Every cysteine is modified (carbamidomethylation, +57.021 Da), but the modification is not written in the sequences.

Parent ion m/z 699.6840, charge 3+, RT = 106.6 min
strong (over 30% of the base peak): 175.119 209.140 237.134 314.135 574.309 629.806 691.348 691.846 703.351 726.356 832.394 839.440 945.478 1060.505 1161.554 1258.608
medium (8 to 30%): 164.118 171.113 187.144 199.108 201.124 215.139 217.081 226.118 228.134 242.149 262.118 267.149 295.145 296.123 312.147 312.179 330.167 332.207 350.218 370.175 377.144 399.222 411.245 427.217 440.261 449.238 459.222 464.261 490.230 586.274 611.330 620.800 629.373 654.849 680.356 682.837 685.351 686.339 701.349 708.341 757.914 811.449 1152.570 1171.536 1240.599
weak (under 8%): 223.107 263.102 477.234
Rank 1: HVINFDLPTDIEEYVHR
Certainty: 0.99
Molecular formula: C95H141N25O29 | Calculated monoisotopic mass: 2096.0327 Da | Share of listed intensity explained: 74% | Cleavages seen: 15 of 16 | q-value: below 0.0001 | Taxon: Nematostella vectensis
Interpreted peaks:
- 726.36: b(6)
- 839.44: b(7)
- 832.39: y(6)
- 1258.61: y(10)
- 237.13: b(2)
- 209.14: a(2)
- 703.35: y(5)
- 629.81: y(10)(2+)
- 314.14: int. PTD
- 175.12: y(1)
- 574.31: y(4)
- 1161.55: y(9)
- 1060.51: y(8)
- 945.48: y(7)
- 296.12: int. PTD-H2O
- 330.17: int. TDI
- 1152.57: b(10)
- 464.26: b(4)
- 611.33: b(5)
- 411.25: y(3)
- 811.45: a(7)
- 332.21: b(3)-H2O
- 350.22: b(3)
- 312.18: y(2)
- 490.23: int. INFD
- 171.11: int. PT-CO
- 228.13: int. IN
- 217.08: int. TD
- 1240.60: y(10)-H2O
- 199.11: int. PT
- 427.22: int. DLPT
- 377.14: int. NFD
- 708.34: b(6)-H2O
- 262.12: int. NF
- 620.80: y(10)-H2O(2+)
- 263.10: int. FD

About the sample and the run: Sample organism: Nematostella vectensis. Enzyme used for proteolysis: trypsin. How were the spectra acquired? On Q Exactive, using HCD.